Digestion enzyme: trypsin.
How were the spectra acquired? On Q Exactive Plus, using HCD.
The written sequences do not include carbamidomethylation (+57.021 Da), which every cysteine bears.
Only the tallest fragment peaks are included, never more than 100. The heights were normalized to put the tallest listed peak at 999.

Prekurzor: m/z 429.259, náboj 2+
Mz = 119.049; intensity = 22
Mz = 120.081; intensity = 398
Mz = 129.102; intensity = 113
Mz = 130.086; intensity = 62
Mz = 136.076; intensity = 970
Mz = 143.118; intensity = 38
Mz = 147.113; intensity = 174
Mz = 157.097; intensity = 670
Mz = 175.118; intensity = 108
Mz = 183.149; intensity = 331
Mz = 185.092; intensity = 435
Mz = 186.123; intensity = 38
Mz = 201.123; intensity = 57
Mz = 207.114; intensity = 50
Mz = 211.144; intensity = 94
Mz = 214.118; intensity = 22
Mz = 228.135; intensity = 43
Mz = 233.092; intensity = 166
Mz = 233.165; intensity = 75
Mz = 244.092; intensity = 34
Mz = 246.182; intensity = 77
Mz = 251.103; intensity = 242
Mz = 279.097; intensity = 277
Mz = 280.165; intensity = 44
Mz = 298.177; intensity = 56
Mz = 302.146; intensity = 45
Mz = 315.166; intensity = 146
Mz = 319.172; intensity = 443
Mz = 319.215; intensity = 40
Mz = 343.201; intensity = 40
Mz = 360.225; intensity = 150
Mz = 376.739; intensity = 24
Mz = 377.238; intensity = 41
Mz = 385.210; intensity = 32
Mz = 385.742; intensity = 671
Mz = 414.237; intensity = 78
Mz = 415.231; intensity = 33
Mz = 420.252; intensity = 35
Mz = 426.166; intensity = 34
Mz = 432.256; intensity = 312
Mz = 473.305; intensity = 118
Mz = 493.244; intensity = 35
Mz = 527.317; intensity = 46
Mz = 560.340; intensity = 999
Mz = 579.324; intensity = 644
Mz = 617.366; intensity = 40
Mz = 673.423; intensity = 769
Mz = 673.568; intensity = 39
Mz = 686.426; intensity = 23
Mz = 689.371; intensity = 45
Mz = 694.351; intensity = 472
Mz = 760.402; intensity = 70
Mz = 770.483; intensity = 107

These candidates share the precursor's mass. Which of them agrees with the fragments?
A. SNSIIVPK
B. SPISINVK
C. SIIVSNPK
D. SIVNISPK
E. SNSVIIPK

B, SPISINVK. Number of matched b and y ions: 3 for A, 11 for B, 4 for C, 6 for D and 3 for E.

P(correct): 99%
Identified fragments: y1-H2O at 129.10; y1-NH3 at 130.09; y1 at 147.11; a2 at 157.10; internal PI-CO at 183.15; b2 at 185.09; internal NV-CO at 186.12; internal IS at 201.12; internal PI at 211.14; internal NV at 214.12; internal IN at 228.14; y2 at 246.18; b3-H2O at 280.17; b3 at 298.18; internal SIN at 315.17; y3-NH3 at 343.20; y3 at 360.23; y7-H2O(2+) at 376.74; b4 at 385.21; y7(2+) at 385.74; internal SINV at 414.24; prec-H2O(2+) at 420.25; y4 at 473.31; y5 at 560.34; y6 at 673.42; y7 at 770.48